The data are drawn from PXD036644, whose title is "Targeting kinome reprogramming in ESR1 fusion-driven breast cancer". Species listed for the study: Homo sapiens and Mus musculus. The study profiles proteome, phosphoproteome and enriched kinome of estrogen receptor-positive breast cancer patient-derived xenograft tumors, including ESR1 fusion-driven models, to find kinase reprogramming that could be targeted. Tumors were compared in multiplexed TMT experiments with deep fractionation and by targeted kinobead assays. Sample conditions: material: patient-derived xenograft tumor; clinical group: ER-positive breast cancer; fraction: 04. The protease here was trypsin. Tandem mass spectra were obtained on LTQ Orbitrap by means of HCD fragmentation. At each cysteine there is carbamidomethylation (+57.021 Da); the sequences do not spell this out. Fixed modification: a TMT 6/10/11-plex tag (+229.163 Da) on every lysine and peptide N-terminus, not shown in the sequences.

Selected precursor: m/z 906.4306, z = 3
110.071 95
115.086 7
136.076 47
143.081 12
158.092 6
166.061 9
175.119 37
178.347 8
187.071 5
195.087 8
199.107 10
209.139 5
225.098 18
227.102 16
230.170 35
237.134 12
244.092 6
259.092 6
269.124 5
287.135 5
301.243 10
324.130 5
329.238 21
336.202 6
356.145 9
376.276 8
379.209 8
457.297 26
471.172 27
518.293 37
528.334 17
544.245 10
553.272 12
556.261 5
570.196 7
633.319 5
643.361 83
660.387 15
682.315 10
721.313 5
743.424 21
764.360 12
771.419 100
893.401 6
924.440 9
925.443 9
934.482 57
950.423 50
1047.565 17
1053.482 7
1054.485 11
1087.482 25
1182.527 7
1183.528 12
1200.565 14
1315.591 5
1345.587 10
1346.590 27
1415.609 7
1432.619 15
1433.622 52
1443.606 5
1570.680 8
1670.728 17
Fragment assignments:
ion	m/z
b5+	771.419
imm H	110.071
b4+	643.361
b6+	934.482
y8+	950.423
imm Y	136.076
y4+	518.293
y1+	175.119
intact tag	230.170
internal PEED	471.172
b2+	457.297
y9+	1087.482
b1+	329.238
a5+	743.424
b7+	1047.565
y14+	1670.728
b3+	528.334
internal PE	227.102
y10+	1200.565
y6+	764.360
a1+	301.243
y9++	544.245
internal PE-CO	199.107
internal PEE	356.145
internal HG	195.087
internal EE	259.092
y1-NH3+	158.092
internal DQ	244.092
y7+	893.401
y5+	633.319
y2-NH3+	287.135
internal AD	187.071
internal HGE	324.130
y11+	1315.591
internal PEEDIH	721.313
Sequence: VQADQYIPEEDIHGEMDTIER
Estimated confidence: 99%
Modified residues: only the fixed ones
Chemical formula: C113[13C]4H182N29[15N]O42S
Monoisotopic mass: 2716.2853 Da
Error: -5.6 ppm
Share of listed intensity explained: 72%
Backbone bonds with an ion: 16 of 20
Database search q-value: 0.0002
Protein match: MICAL-like protein 1 (MICALL1, Q8N3F8)
Protein positions: 673-693